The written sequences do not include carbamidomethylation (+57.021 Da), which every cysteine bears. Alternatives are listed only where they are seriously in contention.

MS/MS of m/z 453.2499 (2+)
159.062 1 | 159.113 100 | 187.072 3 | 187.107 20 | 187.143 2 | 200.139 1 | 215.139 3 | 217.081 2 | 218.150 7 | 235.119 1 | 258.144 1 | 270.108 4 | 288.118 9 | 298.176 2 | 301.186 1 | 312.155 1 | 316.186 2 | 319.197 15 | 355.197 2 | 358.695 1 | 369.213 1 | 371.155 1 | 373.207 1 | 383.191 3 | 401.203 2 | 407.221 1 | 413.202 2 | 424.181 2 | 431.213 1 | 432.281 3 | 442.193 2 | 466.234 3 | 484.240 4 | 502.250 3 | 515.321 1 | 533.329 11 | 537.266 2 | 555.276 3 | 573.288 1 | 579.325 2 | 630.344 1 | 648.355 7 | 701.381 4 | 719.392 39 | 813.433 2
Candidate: SVADTLTAK (99%)
Modified residues: none
Precursor mass error: -1.5 ppm
Share of listed intensity explained: 86%
Backbone bonds with an ion: 6 of 8
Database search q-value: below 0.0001
Labelled peaks:
y2	218.150
y3	319.197
y4	432.281
y5	533.329
y6	648.355
y7	719.392
b2	187.107
b3	258.144
y2-H2O	200.139
y3-H2O	301.186
y5-H2O	515.321
y6-H2O	630.344
y7-H2O	701.381
a2	159.113
internal AD	187.072
internal TL-CO	187.143
internal TL	215.139
internal DT	217.081
internal ADT-H2O	270.108
internal ADT	288.118
internal TLT-H2O	298.176
internal TLT	316.186
internal ADTL	401.203
internal DTLT	431.213

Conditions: Species in the dataset: Alteromonas macleodii and Ruegeria pomeroyi DSS-3. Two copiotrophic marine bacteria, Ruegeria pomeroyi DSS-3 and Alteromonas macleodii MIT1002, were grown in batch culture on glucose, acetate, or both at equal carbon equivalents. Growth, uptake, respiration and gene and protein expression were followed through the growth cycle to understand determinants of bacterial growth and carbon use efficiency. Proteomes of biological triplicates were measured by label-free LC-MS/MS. Sample details: strain: DSS-3; material: cells; medium: acetate. The protease used was trypsin. Spectrometer: Orbitrap Fusion.